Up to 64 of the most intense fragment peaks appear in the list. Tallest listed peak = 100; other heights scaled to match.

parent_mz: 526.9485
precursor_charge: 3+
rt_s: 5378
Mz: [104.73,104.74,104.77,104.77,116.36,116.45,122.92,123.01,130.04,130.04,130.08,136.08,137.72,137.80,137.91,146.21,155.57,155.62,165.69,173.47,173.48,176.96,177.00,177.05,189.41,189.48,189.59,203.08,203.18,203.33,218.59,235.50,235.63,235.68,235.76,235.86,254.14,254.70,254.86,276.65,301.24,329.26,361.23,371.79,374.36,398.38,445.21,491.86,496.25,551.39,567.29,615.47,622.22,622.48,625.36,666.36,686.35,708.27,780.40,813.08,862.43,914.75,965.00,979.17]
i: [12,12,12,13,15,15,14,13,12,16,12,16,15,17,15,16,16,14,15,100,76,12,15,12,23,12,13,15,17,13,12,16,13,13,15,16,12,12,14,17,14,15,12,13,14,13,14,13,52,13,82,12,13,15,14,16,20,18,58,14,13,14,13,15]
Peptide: MAEIIAGLGGVAYSAR
Confidence: 0.90
Could also be: none
PTMs: none | Chemical formula: C69H115N19O21S | Error: +0.1 ppm | Explained intensity: 23% | Protein match: Pyruvate ferredoxin/flavodoxin oxidoreductase, beta subunit, putative (DVU_3348, Q725S6) | Position in protein: 154-169 | Species: Nitratidesulfovibrio vulgaris | Measured neutral mass: 1577.824 Da
Peaks accounted for:
567.29 y5
780.40 y8
496.25 y4
686.35 b7
666.36 y6
136.08 Y immonium
203.08 b2
445.21 b4

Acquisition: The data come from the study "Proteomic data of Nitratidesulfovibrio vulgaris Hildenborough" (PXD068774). The sample was prepared from Nitratidesulfovibrio vulgaris str. Hildenborough. Sample conditions: strain: Hildenborough DSM 644; material: whole cell pellet; treatment: no sulfamethoxazole; dose: 0 µM; medium: hydrogen, acetate, sulfate; time: day 31, late stationary phase; extract: tryptic digest of crude extract. Digestion enzyme: trypsin. How were the spectra acquired? On Orbitrap Fusion, using HCD.